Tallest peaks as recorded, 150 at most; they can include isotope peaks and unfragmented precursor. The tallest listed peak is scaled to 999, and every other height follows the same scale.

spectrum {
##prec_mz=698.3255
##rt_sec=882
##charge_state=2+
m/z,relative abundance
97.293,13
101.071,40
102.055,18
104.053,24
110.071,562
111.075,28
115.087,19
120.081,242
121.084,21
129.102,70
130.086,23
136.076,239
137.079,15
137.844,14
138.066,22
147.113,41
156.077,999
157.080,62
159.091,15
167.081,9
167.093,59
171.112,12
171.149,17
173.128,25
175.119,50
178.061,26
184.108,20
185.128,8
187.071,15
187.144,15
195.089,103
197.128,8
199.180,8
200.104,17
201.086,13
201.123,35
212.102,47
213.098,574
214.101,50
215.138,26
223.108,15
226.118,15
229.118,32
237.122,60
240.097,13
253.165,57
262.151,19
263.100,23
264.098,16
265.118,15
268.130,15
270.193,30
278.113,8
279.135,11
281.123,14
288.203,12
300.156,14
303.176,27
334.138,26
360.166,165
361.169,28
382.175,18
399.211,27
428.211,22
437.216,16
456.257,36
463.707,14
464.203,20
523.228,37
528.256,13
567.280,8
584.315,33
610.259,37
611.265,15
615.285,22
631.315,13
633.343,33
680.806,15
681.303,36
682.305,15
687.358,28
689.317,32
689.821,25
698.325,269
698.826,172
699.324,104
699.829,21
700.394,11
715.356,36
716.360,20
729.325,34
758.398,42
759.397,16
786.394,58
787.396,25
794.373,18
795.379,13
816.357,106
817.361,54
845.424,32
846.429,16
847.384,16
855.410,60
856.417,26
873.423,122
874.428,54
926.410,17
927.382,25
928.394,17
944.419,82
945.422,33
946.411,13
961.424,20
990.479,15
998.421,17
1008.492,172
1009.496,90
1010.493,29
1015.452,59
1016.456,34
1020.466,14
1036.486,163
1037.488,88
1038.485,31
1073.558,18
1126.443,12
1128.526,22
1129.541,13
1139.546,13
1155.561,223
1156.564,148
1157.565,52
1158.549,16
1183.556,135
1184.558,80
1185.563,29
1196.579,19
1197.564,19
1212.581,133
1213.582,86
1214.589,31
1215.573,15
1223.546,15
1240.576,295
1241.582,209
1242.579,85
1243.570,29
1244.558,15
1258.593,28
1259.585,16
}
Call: LRGEQMASYFGH (99%)
Calculated monoisotopic mass: 1394.6401 Da
Mass error: -2.6 ppm
Backbone bonds with an ion: 9 of 11
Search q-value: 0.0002
Taxon: Homo sapiens
Order not shown by the fragments: L1-R2, G3-E4
Marked peaks: 156.077 (y1); 213.098 (y2); 360.166 (y3); 523.228 (y4); 610.259 (y5); 681.303 (y6); 270.193 (b2); 456.257 (b4); 584.315 (b5); 715.356 (b6); 786.394 (b7); 873.423 (b8); 437.216 (b8++); 1036.486 (b9); 1183.556 (b10); 1240.576 (b11); 138.066 (y1-H2O); 195.089 (y2-H2O); 253.165 (b2-NH3); 855.410 (b8-H2O); 428.211 (b8-H2O++); 1223.546 (b11-NH3); 687.358 (a6); 758.398 (a7); 845.424 (a8); 1008.492 (a9); 1155.561 (a10); 1212.581 (a11); 689.317 (parent-H2O++); 698.325 (parent++); 187.071 (internal-GE); 101.071 (Imm-Q); 102.055 (Imm-E); 104.053 (Imm-M); 110.071 (Imm-H); 120.081 (Imm-F); 136.076 (Imm-Y); 111.075 (Imm-H isotope); 121.084 (Imm-F isotope); 137.079 (Imm-Y isotope); 157.080 (y1 isotope); 214.101 (y2 isotope); 361.169 (y3 isotope); 611.265 (y5 isotope); 682.305 (y6 isotope); 689.821 (parent-H2O++ isotope); 698.826 (parent++ isotope); 699.324 (parent++ 2nd isotope); 699.829 (parent++ 3rd isotope); 716.360 (b6 isotope); 759.397 (a7 isotope); 787.396 (b7 isotope); 846.429 (a8 isotope); 856.417 (b8-H2O isotope); 874.428 (b8 isotope); 1009.496 (a9 isotope); 1010.493 (a9 2nd isotope); 1037.488 (b9 isotope); 1038.485 (b9 2nd isotope); 1156.564 (a10 isotope); 1157.565 (a10 2nd isotope); 1184.558 (b10 isotope); 1185.563 (b10 2nd isotope); 1213.582 (a11 isotope); 1214.589 (a11 2nd isotope); 1241.582 (b11 isotope); 1242.579 (b11 2nd isotope)

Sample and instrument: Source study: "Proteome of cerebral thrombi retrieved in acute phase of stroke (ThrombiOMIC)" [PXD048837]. The material is from Homo sapiens. Recorded for this sample: material: cerebral thrombus; clinical group: acute ischemic stroke with large vessel occlusion; treatment: mechanical thrombectomy; extract: gel portion 130-40 kDa, in-gel tryptic digest. Peptides were generated by digestion with trypsin. Acquisition: HCD on Q Exactive.